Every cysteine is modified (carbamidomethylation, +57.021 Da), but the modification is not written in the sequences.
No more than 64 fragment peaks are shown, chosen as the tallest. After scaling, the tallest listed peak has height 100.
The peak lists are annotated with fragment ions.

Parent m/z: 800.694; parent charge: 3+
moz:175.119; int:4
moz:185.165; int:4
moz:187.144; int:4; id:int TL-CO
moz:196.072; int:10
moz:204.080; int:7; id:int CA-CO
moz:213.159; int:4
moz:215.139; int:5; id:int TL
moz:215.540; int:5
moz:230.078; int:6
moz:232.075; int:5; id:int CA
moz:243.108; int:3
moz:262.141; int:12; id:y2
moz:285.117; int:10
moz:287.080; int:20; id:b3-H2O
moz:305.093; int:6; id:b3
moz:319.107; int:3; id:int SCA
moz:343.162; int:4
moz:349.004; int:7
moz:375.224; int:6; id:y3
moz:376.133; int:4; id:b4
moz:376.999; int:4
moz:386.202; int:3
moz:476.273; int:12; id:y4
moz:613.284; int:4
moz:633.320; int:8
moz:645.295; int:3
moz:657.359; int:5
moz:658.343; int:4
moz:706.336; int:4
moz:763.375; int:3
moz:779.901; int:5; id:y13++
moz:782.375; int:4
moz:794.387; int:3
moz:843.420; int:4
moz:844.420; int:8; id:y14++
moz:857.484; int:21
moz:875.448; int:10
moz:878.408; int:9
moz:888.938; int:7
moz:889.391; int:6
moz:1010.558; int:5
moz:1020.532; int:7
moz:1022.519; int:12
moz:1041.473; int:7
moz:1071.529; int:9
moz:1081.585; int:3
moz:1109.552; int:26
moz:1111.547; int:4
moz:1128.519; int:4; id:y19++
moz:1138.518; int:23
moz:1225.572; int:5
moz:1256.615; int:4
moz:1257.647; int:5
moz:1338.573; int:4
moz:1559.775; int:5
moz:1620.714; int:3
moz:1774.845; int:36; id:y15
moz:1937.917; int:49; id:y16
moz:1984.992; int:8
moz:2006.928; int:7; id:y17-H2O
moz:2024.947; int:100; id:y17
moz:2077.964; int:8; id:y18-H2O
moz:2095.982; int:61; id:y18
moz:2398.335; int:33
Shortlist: {"GSCASYSEFSVDRESYVTLDK": 0.99}
PTMs: only the fixed ones; Formula: C102H154N26O39S; Share of listed intensity explained: 53%; Measured neutral mass: 2399.060 Da

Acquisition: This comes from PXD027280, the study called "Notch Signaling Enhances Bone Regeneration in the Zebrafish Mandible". Taxon: Danio rerio. Conditions of this sample: material: regenerating mandible tissue. Protein digestion was performed with trypsin. Acquisition was done on Q Exactive HF. Note that fragments of known charge are reported as if singly charged.